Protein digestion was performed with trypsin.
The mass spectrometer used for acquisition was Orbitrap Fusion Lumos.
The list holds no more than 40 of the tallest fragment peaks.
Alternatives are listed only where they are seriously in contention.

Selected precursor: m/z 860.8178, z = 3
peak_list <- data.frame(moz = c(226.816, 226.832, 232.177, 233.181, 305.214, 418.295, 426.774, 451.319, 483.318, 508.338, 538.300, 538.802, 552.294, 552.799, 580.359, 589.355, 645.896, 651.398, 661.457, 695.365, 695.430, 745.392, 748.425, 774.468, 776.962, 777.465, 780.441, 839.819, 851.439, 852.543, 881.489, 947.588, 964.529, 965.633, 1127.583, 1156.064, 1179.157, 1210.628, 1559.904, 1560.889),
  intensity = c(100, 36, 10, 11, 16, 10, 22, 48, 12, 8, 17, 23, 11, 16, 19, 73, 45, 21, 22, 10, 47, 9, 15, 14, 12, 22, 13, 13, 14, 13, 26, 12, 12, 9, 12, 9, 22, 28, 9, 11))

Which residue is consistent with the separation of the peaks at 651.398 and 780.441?
For a gap of 129.043, the match is glutamate (E), with residue mass 129.043.

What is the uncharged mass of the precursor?
M = (m/z − 1.00728) × 3 = 2579.432 Da.

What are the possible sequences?
[TMTpro]-K[TMTpro]DLPDLVYM[Oxidation]TEAEK[TMTpro]
Estimated confidence: 0.99

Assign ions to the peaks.
451.32,y1 +K[TMTpro]
580.36,y2 +E
651.40,y3 +A
780.44,y4 +E
881.49,y5 +T
852.54,b2 +[TMTpro]-K[TMTpro]D
426.77,b2(2+)
965.63,b3 +L
483.32,b3(2+)
589.36,b5(2+) +PD
645.90,b6(2+) +L
695.43,b7(2+) +V
776.96,b8(2+) +Y
964.53,y6-CH4SO
1127.58,y7-CH4SO
305.21,cleaved tag

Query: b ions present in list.
b2, b3, b5, b6, b7 and b8.